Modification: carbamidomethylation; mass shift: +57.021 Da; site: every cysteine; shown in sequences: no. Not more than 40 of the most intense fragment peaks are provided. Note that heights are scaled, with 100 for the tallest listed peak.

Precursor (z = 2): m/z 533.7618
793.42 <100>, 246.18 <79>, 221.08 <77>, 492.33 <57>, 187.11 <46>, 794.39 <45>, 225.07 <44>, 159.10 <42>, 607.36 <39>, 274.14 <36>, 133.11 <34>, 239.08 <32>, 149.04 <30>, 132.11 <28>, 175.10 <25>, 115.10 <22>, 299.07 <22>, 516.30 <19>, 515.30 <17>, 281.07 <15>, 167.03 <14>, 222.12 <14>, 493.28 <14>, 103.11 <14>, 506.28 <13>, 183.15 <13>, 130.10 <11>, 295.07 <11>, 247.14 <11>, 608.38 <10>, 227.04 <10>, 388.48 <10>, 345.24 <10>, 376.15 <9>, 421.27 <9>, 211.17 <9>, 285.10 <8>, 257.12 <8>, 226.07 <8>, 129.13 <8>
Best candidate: SWWDFAVR
Certainty: 99%
Mods: none; Precursor mass error: +5.5 ppm; Matched intensity: 45%; Cleavages seen: 5 of 7; From protein: REH2 DRSM domain-containing protein (Tb11.0320, Q4FKH6); Measured neutral mass: 1065.509 Da; Order taken from the database: S1-W2, A6-V7
Peak assignments: 175.10 y1 | 345.24 y3 | 492.33 y4 | 607.36 y5 | 793.42 y6 | 246.18 a2 | 257.12 y2-NH3 or b2-NH3 | 274.14 b2 or y2 | 159.10 imm W | 493.28 y4 M+1 | 608.38 y5 M+1 | 794.39 y6 M+1

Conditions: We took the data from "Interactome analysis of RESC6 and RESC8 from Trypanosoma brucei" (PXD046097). Sample origin: Trypanosoma brucei. The study asks how the organizer protein RESC14 shapes protein interactions within the RNA editing substrate binding complex in Trypanosoma brucei mitochondria. RESC6 and RESC8 were TurboID-tagged in a RESC14 RNAi background, biotinylated mitochondrial proteins were pulled down with streptavidin, and the parental 29-13 cells served as the negative control. Conditions of this sample: strain: procyclic form 29-13; material: mitochondrial extract; extract: streptavidin pulldown of biotinylated proteins; genotype: RESC6-TurboID, RESC14 RNAi. Protein cleavage by trypsin. Instrument: Orbitrap Fusion Lumos (fragmentation by HCD). Low-resolution MS/MS; allow 0.5 m/z on fragment masses.